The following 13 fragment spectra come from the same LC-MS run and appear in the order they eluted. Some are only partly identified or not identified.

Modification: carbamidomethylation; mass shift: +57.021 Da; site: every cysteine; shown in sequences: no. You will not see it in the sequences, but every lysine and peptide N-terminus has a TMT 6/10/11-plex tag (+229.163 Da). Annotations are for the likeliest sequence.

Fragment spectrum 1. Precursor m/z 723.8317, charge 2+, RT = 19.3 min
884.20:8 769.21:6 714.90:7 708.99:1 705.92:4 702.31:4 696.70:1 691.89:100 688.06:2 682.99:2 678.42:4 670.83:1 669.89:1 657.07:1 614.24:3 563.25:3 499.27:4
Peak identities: 563.25: y4, 678.42: y5, 714.90: p-H2O 2+, 769.21: b4, 884.20: b5
Candidate sequences:
1) YCTDDM[+15.9949]LQR: 0.90
Residues whose order the peaks leave open: Y1-D4, M6-R9

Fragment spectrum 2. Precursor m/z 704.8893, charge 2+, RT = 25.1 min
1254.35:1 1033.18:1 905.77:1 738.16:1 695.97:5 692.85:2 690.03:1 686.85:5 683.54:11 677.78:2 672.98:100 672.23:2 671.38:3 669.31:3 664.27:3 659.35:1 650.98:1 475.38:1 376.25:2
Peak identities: 376.25: y1, 671.38: y4, 695.97: p-H2O 2+, 738.16: b4
Candidate sequences:
1) CNM[+15.9949]SPVVK: 0.90
Residues whose order the peaks leave open: C1-S4, P5-V7

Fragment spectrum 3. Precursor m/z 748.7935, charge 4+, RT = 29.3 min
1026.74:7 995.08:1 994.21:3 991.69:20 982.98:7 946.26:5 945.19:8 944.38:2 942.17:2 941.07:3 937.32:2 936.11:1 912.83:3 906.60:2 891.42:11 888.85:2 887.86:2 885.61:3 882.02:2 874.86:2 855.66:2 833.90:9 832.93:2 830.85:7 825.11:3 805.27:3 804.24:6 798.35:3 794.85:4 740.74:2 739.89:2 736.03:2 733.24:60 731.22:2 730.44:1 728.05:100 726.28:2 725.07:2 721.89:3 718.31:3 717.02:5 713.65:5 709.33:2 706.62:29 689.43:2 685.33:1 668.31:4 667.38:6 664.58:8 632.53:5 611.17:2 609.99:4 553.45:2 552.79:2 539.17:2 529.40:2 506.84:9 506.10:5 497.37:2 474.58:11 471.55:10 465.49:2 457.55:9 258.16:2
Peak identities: 471.55: b5 2+, 609.99: b7 2+, 664.58: y10 2+, 667.38: b8 2+, 689.43: b3, 721.89: y11 2+, 891.42: b19 3+, 991.69: b14 2+
Candidate sequences:
1) WICDHYNDCGDNSDERDCEM[+15.9949]R: 0.99
Residues whose order the peaks leave open: W1-C3, D4-H5, Y6-N7, C9-G10, N12-D14, E15-E19, M20-R21

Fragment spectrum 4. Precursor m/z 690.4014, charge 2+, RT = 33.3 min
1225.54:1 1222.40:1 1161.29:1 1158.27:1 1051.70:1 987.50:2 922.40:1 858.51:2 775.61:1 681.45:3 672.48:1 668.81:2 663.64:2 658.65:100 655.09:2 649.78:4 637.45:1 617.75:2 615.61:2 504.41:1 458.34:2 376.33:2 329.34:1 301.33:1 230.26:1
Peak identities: 301.33: a1, 329.34: b1, 376.33: y1, 458.34: b2, 504.41: y2, 681.45: p-H2O 2+, 858.51: b6-H2O, 987.50: b7-NH3
Candidate sequences:
1) VEM[+15.9949]SALQK: 0.90
Residues whose order the peaks leave open: M3-L6

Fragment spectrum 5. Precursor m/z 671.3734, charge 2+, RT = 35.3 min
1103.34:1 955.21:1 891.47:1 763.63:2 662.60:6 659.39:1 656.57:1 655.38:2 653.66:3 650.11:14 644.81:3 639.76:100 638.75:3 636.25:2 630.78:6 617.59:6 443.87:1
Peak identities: 662.60: p-H2O 2+
Candidate sequences:
1) TGTM[+15.9949]YGVIVR: 0.60

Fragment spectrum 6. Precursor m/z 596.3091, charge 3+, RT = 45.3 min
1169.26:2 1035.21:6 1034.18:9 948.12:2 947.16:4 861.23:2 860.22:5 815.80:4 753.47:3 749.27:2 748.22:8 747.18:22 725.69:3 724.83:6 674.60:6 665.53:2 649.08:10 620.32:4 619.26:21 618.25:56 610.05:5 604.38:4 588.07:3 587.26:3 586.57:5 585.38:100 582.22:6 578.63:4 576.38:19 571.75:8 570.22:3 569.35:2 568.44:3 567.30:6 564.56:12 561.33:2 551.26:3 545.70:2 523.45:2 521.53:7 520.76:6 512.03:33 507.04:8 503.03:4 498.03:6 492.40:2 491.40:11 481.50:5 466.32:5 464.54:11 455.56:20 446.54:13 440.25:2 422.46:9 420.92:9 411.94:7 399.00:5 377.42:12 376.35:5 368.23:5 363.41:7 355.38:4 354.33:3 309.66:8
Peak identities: 309.66: y5 2+, 377.42: b4 2+, 420.92: b5 2+, 464.54: b6 2+, 466.32: b2, 512.03: b7-H2O 2+, 520.76: b7 2+, 567.30: b3, 568.44: b3 isotope, 576.38: b8-H2O 2+, 585.38: b8 2+, 618.25: y5, 619.26: y5 isotope, 747.18: y6, 748.22: y6 isotope, 753.47: b4
Candidate sequences:
1) VHTWSSLEPVCSR: 0.99
Residues whose order the peaks leave open: V1-H2, P9-R13

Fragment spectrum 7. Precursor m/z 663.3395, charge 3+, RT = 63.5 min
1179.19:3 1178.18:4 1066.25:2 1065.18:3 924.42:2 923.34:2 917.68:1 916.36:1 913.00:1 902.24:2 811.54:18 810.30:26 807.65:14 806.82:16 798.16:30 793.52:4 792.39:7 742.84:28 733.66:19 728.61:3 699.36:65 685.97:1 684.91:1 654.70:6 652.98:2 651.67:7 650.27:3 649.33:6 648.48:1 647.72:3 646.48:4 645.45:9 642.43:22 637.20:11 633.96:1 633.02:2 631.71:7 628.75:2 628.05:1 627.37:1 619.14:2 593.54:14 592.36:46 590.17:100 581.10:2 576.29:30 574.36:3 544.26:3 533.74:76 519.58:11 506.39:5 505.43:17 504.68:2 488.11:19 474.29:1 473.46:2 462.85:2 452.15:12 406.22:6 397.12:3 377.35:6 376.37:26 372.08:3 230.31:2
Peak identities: 376.37: y1, 377.35: y1 isotope, 452.15: b5 2+, 505.43: y2, 506.39: y2 isotope, 544.26: y7 2+, 574.36: y3-H2O, 590.17: b7 2+, 592.36: y3, 593.54: y3 isotope, 645.45: y4-H2O, 733.66: b10-H2O 2+, 742.84: b10 2+, 792.39: y5-H2O, 798.16: b11-H2O 2+, 806.82: b11 2+, 810.30: y5
Candidate sequences:
1) HM[+15.9949]EVCYIFASEK: 0.99
Residues whose order the peaks leave open: H1-C5, Y6-I7, F8-A9

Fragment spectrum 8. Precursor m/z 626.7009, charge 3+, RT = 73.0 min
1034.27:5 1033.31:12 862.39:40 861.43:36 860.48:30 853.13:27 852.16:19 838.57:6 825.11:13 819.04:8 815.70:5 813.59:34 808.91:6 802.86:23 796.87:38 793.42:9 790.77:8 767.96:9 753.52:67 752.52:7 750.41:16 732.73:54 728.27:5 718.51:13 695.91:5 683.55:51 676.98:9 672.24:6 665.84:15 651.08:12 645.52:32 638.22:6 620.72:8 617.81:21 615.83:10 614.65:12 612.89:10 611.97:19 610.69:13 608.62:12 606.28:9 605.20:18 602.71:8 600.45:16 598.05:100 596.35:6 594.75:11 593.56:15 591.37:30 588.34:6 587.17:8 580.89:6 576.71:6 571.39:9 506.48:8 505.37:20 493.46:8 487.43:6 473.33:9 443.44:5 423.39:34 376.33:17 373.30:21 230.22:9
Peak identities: 373.30: y3, 423.39: y5 2+, 443.44: b2, 571.39: b3, 580.89: y8 2+, 620.72: p-H2O 3+, 695.91: b8 2+, 718.51: y10 2+ or b4, 753.52: b9 2+, 767.96: y11 2+, 802.86: b10 2+
Candidate sequences:
1) NVQFTVDKDVVR: 0.99
Residues whose order the peaks leave open: T5-D7, V11-R12

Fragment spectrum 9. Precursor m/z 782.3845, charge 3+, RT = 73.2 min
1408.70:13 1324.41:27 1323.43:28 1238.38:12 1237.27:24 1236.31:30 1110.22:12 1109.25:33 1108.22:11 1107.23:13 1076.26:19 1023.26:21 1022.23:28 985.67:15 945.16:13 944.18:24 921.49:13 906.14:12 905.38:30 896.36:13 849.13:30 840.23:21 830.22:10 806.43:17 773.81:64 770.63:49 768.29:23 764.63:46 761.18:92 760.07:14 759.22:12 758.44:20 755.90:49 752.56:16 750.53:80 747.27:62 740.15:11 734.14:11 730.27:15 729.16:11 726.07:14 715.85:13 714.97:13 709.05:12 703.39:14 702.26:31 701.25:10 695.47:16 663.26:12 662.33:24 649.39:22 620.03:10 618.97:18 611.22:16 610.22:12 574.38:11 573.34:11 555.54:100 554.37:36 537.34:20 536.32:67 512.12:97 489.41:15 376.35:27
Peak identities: 376.35: y1, 536.32: y2, 537.34: y2 isotope, 554.37: b8 2+, 573.34: b3, 618.97: b9 2+, 649.39: y3, 662.33: b10 2+, 701.25: y9 2+, 702.26: b4, 703.39: b4 isotope, 758.44: y10 2+, 830.22: b6, 849.13: b13 2+, 896.36: b14-H2O 2+, 905.38: b14 2+, 944.18: b7, 945.16: b7 isotope, 1022.23: y6, 1023.26: y6 isotope, 1107.23: b8, 1108.22: b8 isotope, 1109.25: y7, 1110.22: y7 isotope, 1236.31: b9, 1237.27: b9 isotope, 1323.43: b10, 1324.41: b10 isotope
Candidate sequences:
1) ETLEAGNYESPM[+15.9949]ELCK: 0.99
Residues whose order the peaks leave open: E1-L3, A5-G6, P11-E13

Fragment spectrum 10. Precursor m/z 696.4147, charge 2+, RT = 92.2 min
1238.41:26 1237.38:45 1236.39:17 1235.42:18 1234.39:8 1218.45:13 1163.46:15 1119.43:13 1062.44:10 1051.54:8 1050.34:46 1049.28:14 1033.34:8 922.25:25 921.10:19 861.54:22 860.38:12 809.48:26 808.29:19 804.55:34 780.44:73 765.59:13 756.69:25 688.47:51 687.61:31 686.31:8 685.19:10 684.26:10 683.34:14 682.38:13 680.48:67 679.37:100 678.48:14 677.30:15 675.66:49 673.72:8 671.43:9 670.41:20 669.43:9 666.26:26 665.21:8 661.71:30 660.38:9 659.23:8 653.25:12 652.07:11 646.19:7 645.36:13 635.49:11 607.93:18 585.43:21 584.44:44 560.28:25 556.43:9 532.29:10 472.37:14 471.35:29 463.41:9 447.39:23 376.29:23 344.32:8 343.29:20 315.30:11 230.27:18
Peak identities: 315.30: a1, 343.29: b1, 471.35: b2, 532.29: y5, 556.43: a3, 584.44: b3, 585.43: b3 isotope, 669.43: a4, 679.37: b4-H2O, 687.61: p-H2O 2+, 808.29: y7, 860.38: b5
Candidate sequences:
1) LQLLYSNGVR: 0.65

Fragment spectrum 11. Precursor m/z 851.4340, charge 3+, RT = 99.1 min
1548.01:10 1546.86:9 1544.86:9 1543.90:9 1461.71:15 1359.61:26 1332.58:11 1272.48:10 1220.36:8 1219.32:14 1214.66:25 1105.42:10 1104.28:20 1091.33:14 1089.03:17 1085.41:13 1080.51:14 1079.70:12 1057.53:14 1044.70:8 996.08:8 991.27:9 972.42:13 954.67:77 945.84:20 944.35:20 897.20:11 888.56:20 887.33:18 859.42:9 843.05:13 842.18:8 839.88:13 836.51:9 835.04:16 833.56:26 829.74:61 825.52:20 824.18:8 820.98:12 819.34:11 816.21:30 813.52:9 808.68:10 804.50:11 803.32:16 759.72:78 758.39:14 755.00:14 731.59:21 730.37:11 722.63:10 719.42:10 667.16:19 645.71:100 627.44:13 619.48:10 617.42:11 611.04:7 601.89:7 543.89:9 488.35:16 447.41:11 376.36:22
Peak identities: 376.36: y1, 447.41: y2, 611.04: y9 2+, 627.44: y4-H2O, 645.71: y4, 667.16: b10 2+ or y10 2+, 731.59: b11 2+, 759.72: b12 2+ or y5, 803.32: b5, 824.18: b13-H2O 2+, 833.56: b13 2+, 887.33: y6, 888.56: b14-H2O 2+, 954.67: b15 2+, 991.27: b7, 1044.70: b17-H2O 2+, 1089.03: b18 2+, 1332.58: b10, 1461.71: b11
Candidate sequences:
1) NNESESTLDLEGFQNPTAK: 0.99
Residues whose order the peaks leave open: N1-E5, S6-T7, L8-L10, G12-F13, Q14-N15, P16-T17

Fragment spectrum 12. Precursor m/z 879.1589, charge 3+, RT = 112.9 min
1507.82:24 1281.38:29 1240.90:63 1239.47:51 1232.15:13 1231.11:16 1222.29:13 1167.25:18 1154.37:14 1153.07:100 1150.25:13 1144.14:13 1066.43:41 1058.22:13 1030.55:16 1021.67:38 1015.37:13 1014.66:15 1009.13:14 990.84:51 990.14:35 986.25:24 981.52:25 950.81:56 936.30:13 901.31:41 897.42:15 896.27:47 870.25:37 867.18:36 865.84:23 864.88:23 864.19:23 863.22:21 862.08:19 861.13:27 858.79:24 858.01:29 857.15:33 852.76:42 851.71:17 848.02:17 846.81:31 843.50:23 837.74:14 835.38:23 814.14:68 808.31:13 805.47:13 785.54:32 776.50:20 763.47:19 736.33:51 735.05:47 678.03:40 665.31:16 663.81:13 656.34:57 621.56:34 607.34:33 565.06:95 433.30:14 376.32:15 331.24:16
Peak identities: 331.24: b1, 376.32: y1, 433.30: y2, 565.06: b6 2+, 607.34: y4, 621.56: b7 2+, 656.34: b4, 678.03: b8 2+, 735.05: b9 2+, 736.33: y5, 776.50: b10-H2O 2+, 785.54: b10 2+, 814.14: b11 2+, 870.25: b12 2+, 896.27: y6, 897.42: y6 isotope, 950.81: b13 2+, 981.52: y14-H2O 2+, 990.84: y14 2+, 1015.37: b14 2+, 1066.43: y8, 1144.14: y17-H2O 2+, 1153.07: y17 2+, 1507.82: y12
Candidate sequences:
1) TPLDKDLINTGICESSGK: 0.99
Residues whose order the peaks leave open: P2-D4, K5-D6

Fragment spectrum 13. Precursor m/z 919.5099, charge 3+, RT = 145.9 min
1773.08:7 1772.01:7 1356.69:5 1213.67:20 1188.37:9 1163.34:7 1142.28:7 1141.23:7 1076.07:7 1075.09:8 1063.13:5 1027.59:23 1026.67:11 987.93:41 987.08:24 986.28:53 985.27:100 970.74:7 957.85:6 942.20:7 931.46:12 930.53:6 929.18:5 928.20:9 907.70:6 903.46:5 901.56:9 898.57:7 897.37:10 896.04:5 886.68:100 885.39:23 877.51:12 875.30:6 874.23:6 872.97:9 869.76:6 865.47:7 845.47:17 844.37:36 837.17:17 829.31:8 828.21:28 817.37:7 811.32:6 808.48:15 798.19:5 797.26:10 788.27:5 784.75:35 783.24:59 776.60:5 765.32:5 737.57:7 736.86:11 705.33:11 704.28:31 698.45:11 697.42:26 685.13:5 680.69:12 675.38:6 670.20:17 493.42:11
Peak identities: 493.42: y9 2+, 697.42: b4, 698.45: b4 isotope, 704.28: y6, 705.33: y6 isotope, 808.48: b13 2+, 817.37: y7, 837.17: b14 2+, 844.37: b5, 845.47: b5 isotope, 877.51: b15-H2O 2+, 886.68: b15 2+, 970.74: b17 2+, 985.27: y9, 986.28: y9 isotope, 1356.69: b10, 1772.01: b15, 1773.08: b15 isotope
Candidate sequences:
1) QLLLFPNSTIGDSGVPALPSLTMR: 0.90
Residues whose order the peaks leave open: Q1-L4, P6-I10, G11-S13, P16-A17, P19-R24

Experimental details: This sample is of Homo sapiens origin. Conditions of this sample: run type: fraction series; material: hiPSC-derived pancreatic endocrine cells and adult pancreatic islets (mixed in TMT pool); extract: basic pH reversed-phase peptide fraction. Proteins were digested with trypsin. Note that the data were acquired on Orbitrap Fusion with CID fragmentation. Expect fragment mass errors of up to 0.5 m/z.